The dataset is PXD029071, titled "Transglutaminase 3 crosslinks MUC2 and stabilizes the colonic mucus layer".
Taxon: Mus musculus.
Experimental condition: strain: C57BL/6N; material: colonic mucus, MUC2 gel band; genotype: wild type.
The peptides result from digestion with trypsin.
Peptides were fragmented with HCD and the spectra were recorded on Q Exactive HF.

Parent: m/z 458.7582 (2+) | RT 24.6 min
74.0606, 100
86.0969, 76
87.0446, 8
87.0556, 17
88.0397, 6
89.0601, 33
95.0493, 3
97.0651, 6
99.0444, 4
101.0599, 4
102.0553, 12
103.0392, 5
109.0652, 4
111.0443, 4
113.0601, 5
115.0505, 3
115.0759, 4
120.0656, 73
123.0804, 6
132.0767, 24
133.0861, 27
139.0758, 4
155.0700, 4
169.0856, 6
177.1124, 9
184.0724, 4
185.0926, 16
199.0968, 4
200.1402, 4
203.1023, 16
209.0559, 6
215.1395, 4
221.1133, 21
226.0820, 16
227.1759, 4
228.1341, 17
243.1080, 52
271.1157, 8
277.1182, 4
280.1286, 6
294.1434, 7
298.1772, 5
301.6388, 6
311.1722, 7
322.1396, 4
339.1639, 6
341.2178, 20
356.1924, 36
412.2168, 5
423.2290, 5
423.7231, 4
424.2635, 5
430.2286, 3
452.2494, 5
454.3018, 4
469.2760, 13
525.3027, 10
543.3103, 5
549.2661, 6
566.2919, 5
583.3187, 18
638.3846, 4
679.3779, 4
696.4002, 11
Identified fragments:
74.0606 imm(T)
86.0969 imm(L/I)
87.0556 a1
102.0553 y1-H2O
120.0656 y1
200.1402 int(LN-CO)
203.1023 y2-H2O
215.1395 int(LT)
221.1133 y2
226.0820 b2-NH3
227.1759 int(IL)
228.1341 int(LN)
243.1080 b2
339.1639 b3-NH3
341.2178 int(ILN)
356.1924 b3
430.2286 y4-H2O
452.2494 b4-NH3
454.3018 int(ILNL)
469.2760 b4
543.3103 y5-H2O
566.2919 b5-NH3
583.3187 b5
679.3779 b6-NH3
696.4002 b6
Assignment: NQILNLTT (prob. 99%)
PTMs: none
Chemical formula: C39H69N11O14
Calculated mass: 915.5025 Da
Intensity explained: 66%
Backbone bonds with an ion: 6 of 7
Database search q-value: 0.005
Protein: Keratin, type I cytoskeletal 10 (KRT10, P13645)
Position in protein: 208-215
Peptide ends: one end was not made by the enzyme
Stretches of unproven order: N1-Q2